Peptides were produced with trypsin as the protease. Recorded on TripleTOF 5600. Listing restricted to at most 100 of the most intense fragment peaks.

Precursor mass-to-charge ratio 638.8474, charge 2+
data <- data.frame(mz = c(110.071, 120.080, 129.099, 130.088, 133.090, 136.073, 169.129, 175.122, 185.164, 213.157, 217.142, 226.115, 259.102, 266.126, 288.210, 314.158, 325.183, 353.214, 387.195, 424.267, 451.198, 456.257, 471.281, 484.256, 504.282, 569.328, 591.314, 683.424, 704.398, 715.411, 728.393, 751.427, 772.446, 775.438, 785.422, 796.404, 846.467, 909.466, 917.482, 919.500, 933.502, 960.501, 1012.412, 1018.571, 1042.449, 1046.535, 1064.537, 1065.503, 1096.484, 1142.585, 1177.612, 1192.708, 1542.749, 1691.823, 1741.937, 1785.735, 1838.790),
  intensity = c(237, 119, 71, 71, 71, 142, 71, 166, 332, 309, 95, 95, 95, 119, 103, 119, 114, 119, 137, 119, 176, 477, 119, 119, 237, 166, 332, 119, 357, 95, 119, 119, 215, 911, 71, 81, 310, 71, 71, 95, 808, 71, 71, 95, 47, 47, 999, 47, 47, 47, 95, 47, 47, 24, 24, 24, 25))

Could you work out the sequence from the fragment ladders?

With a charge of 2+, the precursor at m/z 638.8474 amounts to 1275.680 Da as a neutral molecule.

In the y series, reading runs from the C-terminus and begins at water plus a proton (19.018):
y1 175.122: +156.104 = R
y? 504.282: +329.160 = a stretch that the mass alone does not identify
y? 591.314: +87.032 = S
y? 704.398: +113.084 = L/I
y? 775.438: +71.040 = A
y? 846.467: +71.029 = A
y? 933.502: +87.035 = S
y? 1064.537: +131.035 = M
y? 1177.612: +113.075 = L/I
Intact peptide (MH+) less the final y ion: 99.08 = V

These steps get as far as VLMSAALS(329.160 Da)R, leaving the gaps open. L is written for L/I.

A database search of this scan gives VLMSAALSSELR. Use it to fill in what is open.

SEL weighs 329.159, for the gap of 329.160.
Whole peptide: calculated 1275.686 Da, measured 1275.680.

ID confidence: very strong, 99%
What each peak is: y10 (1064.54), y7 (775.44), y9 (933.50), y6 (704.40), a2 (185.16), y5 (591.31), y8 (846.47), b2 (213.16), y4 (504.28), y1 (175.12), b5-H2O (484.26), y11 (1177.61), y10-H2O (1046.54)